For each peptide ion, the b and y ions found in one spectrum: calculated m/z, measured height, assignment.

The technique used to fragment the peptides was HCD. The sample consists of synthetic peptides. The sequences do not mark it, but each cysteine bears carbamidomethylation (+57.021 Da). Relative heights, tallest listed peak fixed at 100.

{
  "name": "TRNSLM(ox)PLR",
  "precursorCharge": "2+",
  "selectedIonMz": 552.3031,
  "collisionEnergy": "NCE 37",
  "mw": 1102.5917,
  "mz_values": [175.119,258.156,288.203,360.179,372.199,385.256,459.231,532.291,572.315,645.375,719.350,732.407,846.450,929.487],
  "intensity_values": [100.00,13.32,2.52,5.79,2.94,26.83,8.06,4.11,20.65,3.80,20.51,4.97,7.63,4.39],
  "ion": ["y1","b2","y2","b6 2+","b3","y3","b4","y4","b5","y5","b6","y6","y7","b8"]
}

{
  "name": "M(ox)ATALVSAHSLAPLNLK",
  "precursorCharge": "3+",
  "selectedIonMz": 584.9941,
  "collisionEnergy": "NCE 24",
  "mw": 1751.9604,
  "mz_values": [147.113,219.080,320.127,374.240,496.798,532.317,575.833,584.377,625.367,655.414,681.909,690.371,717.427,747.393,767.951,803.470,855.530,992.589,1150.658],
  "intensity_values": [7.28,50.24,8.30,3.73,10.69,5.58,24.73,37.26,35.79,9.73,26.37,4.37,51.07,4.92,100.00,23.50,6.72,3.70,3.91],
  "ion": ["y1","b2","b3","y3","y9 2+","y10 2+","y11 2+","y5","y12 2+","y6","y13 2+","b14 2+","y14 2+","b15 2+","y15 2+","y16 2+","y8","y9","y11"]
}

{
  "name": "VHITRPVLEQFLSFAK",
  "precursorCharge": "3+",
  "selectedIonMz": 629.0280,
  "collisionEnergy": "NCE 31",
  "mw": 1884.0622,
  "mz_values": [147.113,183.113,218.150,237.135,304.187,350.219,352.714,356.705,365.218,402.248,451.266,452.250,458.790,523.311,565.334,587.341,607.367,639.858,660.875,704.420,712.403,717.417,717.909,760.933,768.433,803.489,824.975,840.461,869.986,893.504,916.573,969.504,1045.615,1082.588,1173.674,1278.709,1320.742,1520.858,1738.964],
  "intensity_values": [19.70,0.72,20.29,85.69,1.86,13.00,1.43,0.37,9.47,3.04,0.74,12.55,2.40,4.12,6.70,16.58,2.08,1.17,11.20,0.95,7.61,3.78,6.12,3.92,34.30,2.24,100.00,3.96,0.34,5.10,2.13,2.85,2.33,1.45,2.04,3.33,1.17,0.67,0.29],
  "ion": ["y1","y3 2+","y2","b2","b5 2+","b3","b6 2+","y6 2+","y3","b7 2+","b4","y4","b8 2+","b9 2+","y5","b10 2+","b5","y11 2+","b11 2+","b6","y6","b12 2+","y12 2+","b13 2+","y13 2+","b7","y14 2+","y7","b15 2+","y15 2+","b8","y8","b9","y9","b10","y11","b11","b13","b15"]
}